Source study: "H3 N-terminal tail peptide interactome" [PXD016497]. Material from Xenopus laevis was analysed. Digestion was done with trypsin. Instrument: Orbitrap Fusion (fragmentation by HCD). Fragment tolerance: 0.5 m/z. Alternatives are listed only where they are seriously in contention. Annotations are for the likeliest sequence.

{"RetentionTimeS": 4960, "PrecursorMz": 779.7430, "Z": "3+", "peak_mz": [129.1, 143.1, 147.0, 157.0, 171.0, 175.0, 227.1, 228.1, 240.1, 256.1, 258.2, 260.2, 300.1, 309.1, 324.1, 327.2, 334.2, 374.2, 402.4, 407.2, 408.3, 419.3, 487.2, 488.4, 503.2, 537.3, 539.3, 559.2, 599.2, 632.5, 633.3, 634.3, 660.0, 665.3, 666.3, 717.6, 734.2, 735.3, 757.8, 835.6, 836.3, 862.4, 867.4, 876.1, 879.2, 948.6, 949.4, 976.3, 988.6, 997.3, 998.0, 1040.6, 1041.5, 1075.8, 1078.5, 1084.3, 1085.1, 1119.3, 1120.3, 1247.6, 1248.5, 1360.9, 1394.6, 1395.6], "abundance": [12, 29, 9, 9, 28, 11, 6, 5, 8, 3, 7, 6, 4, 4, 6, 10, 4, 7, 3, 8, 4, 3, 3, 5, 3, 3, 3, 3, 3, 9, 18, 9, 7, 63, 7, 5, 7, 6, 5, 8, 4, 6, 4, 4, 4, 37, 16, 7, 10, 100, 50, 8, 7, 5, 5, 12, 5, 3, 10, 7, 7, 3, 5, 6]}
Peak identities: 147.0 (y1), 260.2 (y2), 407.2 (y3), 633.3 (y5), 734.2 (y6), 862.4 (y7), 976.3 (y8), 1247.6 (y11), 1394.6 (y12), 835.6 (y14++), 948.6 (y16++), 997.3 (y17++), 665.3 (y17+++), 1040.6 (y18++), 1084.3 (y19++), 171.0 (b2), 258.2 (b3), 129.1 (y1-H2O), 240.1 (b3-H2O), 327.2 (b4-H2O), 143.1 (a2), 634.3 (y5 13C)
Ranking:
  VASSPPEFQFGLTNKTPEFLK, confident, 99%
Modified residues: none
Calculated monoisotopic mass: 2336.2052 Da
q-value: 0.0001
Neutral mass: 2336.207 Da